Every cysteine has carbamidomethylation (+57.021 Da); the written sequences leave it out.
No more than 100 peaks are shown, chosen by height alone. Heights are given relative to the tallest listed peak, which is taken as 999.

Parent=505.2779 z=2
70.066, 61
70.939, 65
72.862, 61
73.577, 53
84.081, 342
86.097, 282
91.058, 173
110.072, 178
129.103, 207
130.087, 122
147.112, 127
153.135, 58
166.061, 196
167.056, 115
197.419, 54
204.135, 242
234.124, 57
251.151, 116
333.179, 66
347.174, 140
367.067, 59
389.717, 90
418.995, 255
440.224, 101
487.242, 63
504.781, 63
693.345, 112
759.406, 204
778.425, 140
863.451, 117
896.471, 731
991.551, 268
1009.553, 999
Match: IHDRGNIGK
Posterior probability: 90%
Calculated mass: 1008.5465 Da
Mass error: -5.2 ppm
Share of listed intensity explained: 68%
Protein match: Vesicle amine transport 1-like (Vat1l, M0R3N4)
Residues: 365-373
Taxon: Rattus norvegicus
Residues the ladder does not order: D3-N6
Peak assignments: 84.081: imm. K-17 | 86.097: imm. L/I | 110.072: imm. H | 129.103: y1-18 | 130.087: y1-17 | 147.112: y1 | 204.135: y2 | 251.151: b2 | 347.174: b6^2 | 440.224: y8-17^2 | 693.345: b6 | 759.406: y7 | 863.451: b8 | 896.471: y8 | 1009.553: p

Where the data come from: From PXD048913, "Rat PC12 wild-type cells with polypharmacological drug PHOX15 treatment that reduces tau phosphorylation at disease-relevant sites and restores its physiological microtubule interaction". The sample comes from Rattus norvegicus. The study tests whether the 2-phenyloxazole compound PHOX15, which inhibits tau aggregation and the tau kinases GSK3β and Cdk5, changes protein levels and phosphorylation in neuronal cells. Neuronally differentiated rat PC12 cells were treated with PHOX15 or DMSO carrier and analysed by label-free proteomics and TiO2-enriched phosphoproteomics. Peptides were produced with trypsin as the protease. Instrument | Q Exactive.